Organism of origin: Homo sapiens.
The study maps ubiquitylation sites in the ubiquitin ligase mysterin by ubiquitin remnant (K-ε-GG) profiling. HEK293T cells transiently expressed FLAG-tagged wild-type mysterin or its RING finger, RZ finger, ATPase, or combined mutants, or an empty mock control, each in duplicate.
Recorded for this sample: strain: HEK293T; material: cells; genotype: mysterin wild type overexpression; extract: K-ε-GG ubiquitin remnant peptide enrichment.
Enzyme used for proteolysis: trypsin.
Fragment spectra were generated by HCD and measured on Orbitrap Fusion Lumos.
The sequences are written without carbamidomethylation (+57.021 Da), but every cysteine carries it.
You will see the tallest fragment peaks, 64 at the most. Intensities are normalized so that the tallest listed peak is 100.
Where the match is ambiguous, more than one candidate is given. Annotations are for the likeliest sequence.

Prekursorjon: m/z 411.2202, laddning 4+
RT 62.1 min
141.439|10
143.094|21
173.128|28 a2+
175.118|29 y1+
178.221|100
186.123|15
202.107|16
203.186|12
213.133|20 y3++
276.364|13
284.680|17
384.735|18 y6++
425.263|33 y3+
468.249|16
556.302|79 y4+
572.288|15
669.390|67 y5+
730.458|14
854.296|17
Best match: VTK(+114.04)MDANVLMHLR - 90%
Molecular formula: C69H120N22O20S2
Monoisotopic mass: 1640.8491 Da
Explained intensity: 51%
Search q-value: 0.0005
Protein: tRNA (guanine(27)-N(2))-dimethyltransferase (TRMT1L, Q7Z2T5)
Protein's organism: Homo sapiens
Observed mass: 1640.852 Da
Residues whose order the peaks leave open: V1-N7, H11-L12